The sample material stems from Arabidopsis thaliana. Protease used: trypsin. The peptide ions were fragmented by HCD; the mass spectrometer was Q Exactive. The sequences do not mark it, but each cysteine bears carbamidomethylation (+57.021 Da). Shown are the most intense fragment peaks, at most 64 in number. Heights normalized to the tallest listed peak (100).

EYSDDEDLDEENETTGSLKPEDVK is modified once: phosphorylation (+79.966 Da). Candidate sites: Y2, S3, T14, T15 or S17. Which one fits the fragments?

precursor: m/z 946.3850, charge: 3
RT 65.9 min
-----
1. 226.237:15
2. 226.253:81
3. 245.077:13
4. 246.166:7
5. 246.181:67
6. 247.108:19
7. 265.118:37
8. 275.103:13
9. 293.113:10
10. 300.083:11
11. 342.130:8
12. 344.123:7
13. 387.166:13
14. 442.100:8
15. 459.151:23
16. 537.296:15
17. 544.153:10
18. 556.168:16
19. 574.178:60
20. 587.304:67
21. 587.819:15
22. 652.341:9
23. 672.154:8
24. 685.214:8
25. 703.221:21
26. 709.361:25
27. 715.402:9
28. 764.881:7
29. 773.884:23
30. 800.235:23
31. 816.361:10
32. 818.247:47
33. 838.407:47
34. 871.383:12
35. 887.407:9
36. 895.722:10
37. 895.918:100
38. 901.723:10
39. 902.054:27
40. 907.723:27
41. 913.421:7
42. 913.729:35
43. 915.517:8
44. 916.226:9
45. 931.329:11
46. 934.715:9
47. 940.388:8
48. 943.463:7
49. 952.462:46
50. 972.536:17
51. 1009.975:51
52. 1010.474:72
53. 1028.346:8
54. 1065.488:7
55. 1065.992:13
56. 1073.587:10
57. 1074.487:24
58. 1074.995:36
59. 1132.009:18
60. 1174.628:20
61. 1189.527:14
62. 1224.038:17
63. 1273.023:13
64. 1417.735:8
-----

b2 at 293.113 and y22(2+) at 1273.023: consistent with S3, not with Y2. The site that agrees with y15(2+) at 838.407, y16(2+) at 895.918 and y18(2+) at 1009.975 is S3 and not T14. Judged by y15(2+) at 838.407, y16(2+) at 895.918 and y18(2+) at 1009.975, the fit is to S3 and not to T15. Site: S3. Peptide: EYS[Phospho]DDEDLDEENETTGSLKPEDVK.

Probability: 0.99
Peak annotations:
y16(2+)	895.918
y18(2+) isotope	1010.474
y5	587.304
y2	246.181
y18(2+)	1009.975
y15(2+)	838.407
y17(2+)	952.462
a2	265.118
y19(2+) isotope	1074.995
p-H3PO4(3+)	913.729
y13(2+)	709.361
y19(2+)	1074.487
y14(2+)	773.884
y11	1174.628
y20(2+)	1132.009
y9	972.536
y22-H3PO4(2+)	1224.038
y11(2+)	587.819
y10(2+)	537.296
y21(2+)	1189.527
b2-H2O	275.103
y22(2+)	1273.023
y19-NH3(2+)	1065.992
int(DE)	245.077
y10	1073.587
b2	293.113
y6	715.402
y12(2+)	652.341
y16-NH3(2+)	887.407
b7-H2O	916.226
int(PED)	342.130
b5-H2O	672.154
b3-H2O	442.100
p-H2O(3+)	940.388
y8	915.517
y19-H2O(2+)	1065.488
y17-H2O(2+)	943.463
y14-H2O(2+)	764.881